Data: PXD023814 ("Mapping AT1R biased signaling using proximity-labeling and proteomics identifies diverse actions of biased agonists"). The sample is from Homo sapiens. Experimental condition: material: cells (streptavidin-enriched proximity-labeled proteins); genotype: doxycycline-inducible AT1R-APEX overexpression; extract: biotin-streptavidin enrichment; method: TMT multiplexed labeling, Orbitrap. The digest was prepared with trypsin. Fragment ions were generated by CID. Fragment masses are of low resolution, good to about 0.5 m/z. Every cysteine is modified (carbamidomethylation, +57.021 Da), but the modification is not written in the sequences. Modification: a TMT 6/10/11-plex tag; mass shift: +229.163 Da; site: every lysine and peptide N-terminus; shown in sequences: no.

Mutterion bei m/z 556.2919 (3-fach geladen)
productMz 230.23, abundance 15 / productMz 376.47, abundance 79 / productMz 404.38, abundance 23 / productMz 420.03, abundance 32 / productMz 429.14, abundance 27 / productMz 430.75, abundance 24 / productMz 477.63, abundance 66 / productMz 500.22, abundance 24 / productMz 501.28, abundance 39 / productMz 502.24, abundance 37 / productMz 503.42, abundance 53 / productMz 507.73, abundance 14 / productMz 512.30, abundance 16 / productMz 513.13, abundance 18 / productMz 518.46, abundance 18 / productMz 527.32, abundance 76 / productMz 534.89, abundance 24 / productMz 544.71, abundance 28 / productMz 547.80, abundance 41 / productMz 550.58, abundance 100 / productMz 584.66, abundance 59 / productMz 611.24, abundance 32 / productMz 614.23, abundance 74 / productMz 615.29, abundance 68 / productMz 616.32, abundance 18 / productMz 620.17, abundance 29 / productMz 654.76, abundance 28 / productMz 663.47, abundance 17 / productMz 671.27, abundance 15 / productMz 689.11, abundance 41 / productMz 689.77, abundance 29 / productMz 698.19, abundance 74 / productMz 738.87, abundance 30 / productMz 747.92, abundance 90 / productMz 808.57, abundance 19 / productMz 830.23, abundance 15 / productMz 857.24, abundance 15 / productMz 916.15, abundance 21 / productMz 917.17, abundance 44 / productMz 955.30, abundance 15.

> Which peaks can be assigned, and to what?
376.47 = b5^2, 420.03 = b6^2, 429.14 = y4, 477.63 = b7^2, 500.22 = y5, 501.28 = b3, 527.32 = y10^2, 550.58 = parent-H2O^3, 584.66 = b9^2, 614.23 = b4, 615.29 = y6, 616.32 = y6+i, 620.17 = b10^2, 663.47 = b11^2

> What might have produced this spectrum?
TVAIHSDVDASSVH (99%)

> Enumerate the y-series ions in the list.
y4, y5, y6 and y10.

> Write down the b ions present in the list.
b3, b4, b5, b6, b7, b9, b10 and b11.